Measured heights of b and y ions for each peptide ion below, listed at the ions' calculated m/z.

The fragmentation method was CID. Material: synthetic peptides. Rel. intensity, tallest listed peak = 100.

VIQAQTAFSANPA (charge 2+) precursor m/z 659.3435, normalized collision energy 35
187.1077 6 y2
213.1598 2 b2
301.1506 18 y3
341.2183 7 b3
372.1878 7 y4
412.2554 5 b4
459.2198 65 y5
540.3140 22 b5
606.2882 73 y6
641.3617 70 b6
677.3253 19 y7
712.3988 31 b7
778.3730 23 y8
859.4672 100 b8
906.4316 6 y9
946.4993 7 b9
977.4687 8 y10
1017.5364 24 b10
1105.5272 2 y11
1131.5793 65 b11

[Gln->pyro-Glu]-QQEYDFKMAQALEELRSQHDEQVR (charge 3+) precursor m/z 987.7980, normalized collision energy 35
369.1405 10 b3
402.2459 6 y3
456.2201 2 y7++
461.7007 3 b7++
499.7361 2 y8++
527.2209 1 b8++
531.2885 36 y4
532.2038 12 b4
577.7867 4 y9++
626.7688 1 b10++
634.3287 9 y10++
646.3155 3 y5
647.2308 11 b5
662.2874 1 b11++
698.8500 5 y11++
718.8294 2 b12++
763.3713 10 y12++
783.3744 4 y6
794.2991 4 b6
819.9133 11 y13++
847.8719 2 b14++
855.4319 24 y14++
904.4140 1 b15++
911.4330 15 y7
919.4612 20 y15++
922.3941 4 b7
954.9797 70 y16++
998.4650 5 y8
1020.5000 100 y17++
1025.9806 1 b17++
1053.4346 5 b8
1084.5475 45 y18++
1090.0099 3 b18++
1124.4717 2 b9
1158.0817 43 y19++
1215.5952 47 y20++
1252.5303 2 b10
1267.6501 2 y10
1280.5741 6 b21++
1297.1268 3 y21++
1323.5674 2 b11
1344.6034 2 b22++
1361.6481 4 y22++
1394.1376 6 b23++
1396.6927 1 y11
1638.8195 1 y13

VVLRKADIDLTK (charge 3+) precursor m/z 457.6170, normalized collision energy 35
147.1128 2 y1
199.1441 9 b2
234.6683 2 b4++
248.1605 2 y2
312.2282 1 b3
334.2343 5 b6++
361.2445 13 y3
391.7478 27 b7++
448.2898 21 b8++
468.3293 2 b4
476.2715 7 y4
505.8033 27 b9++
530.3115 9 y9++
562.3453 6 b10++
586.8535 100 y10++
589.3555 15 y5
596.4243 4 b5
612.8691 7 b11++
636.3877 25 y11++
667.4614 2 b6
704.3825 6 y6
775.4196 4 y7
782.4883 3 b7

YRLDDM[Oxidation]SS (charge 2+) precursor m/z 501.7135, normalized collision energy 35
193.0819 20 y2
320.1717 20 b2
340.1173 10 y3
405.6762 20 b6++
420.1818 2 y7++
433.2558 8 b3
449.1922 100 b7++
455.1442 8 y4
548.2827 15 b4
663.3097 18 b5
683.2552 20 y6
810.3451 65 b6
897.3771 27 b7

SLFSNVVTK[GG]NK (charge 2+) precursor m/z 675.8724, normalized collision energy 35
201.1234 9 b2
261.1557 38 y2
348.1918 14 b3
352.2085 2 y5++
401.7427 8 y6++
435.2238 11 b4
458.7642 10 y7++
502.2802 18 y8++
503.2936 33 y3
545.7982 18 b9++
549.2667 4 b5
575.8144 99 y9++
602.8196 15 b10++
604.3413 100 y4
632.3564 20 y10++
648.3351 76 b6
703.4097 98 y5
747.4036 26 b7
802.4781 27 y6
848.4512 19 b8
916.5211 25 y7
1003.5531 36 y8
1090.5891 24 b9
1150.6215 14 y9
1204.6321 19 b10

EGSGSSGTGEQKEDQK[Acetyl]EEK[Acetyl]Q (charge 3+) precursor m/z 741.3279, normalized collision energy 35
317.1819 10 y2
446.2245 5 y3
553.2415 2 b12++
575.2672 5 y4
617.7628 3 b13++
623.3015 2 y9++
663.2580 1 b8
675.2762 4 b14++
687.3308 5 y10++
780.3629 3 y12++
824.3583 13 b16++
830.8867 5 y13++
849.3221 2 b10
859.3974 4 y14++
873.4312 1 y6
888.8796 22 b17++
902.9134 4 y15++
946.4294 3 y16++
953.4009 32 b18++
977.3807 3 b11
988.4582 1 y7
1018.4562 1 y18++
1038.4536 100 b19++

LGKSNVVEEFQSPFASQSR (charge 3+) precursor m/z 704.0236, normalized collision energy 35
262.1510 3 y2
299.2078 2 b3
348.1772 2 y6++
386.2398 1 b4
390.2096 5 y3
396.7036 35 y7++
414.2347 2 b8++
440.2196 17 y8++
477.2416 22 y4
478.7560 8 b9++
500.2827 4 b5
504.2489 5 y9++
548.2787 19 y5
552.2902 10 b10++
577.7831 9 y10++
599.3511 16 b6
616.3195 27 b11++
642.3044 27 y11++
659.8355 41 b12++
695.3471 33 y6
698.4196 6 b7
756.3599 6 y13++
781.8961 7 b14++
792.3999 100 y7
805.8941 3 y14++
817.4147 12 b15++
827.4622 13 b8
860.9307 5 b16++
862.9156 3 y15++
879.4319 61 y8
906.4316 3 y16++
924.9600 5 b17++
956.5048 16 b9
968.4760 4 b18++
998.9898 2 y18++
1007.4905 17 y9
1103.5731 9 b10
1154.5588 3 y10
1231.6317 11 b11
1283.6014 1 y11
1318.6637 11 b12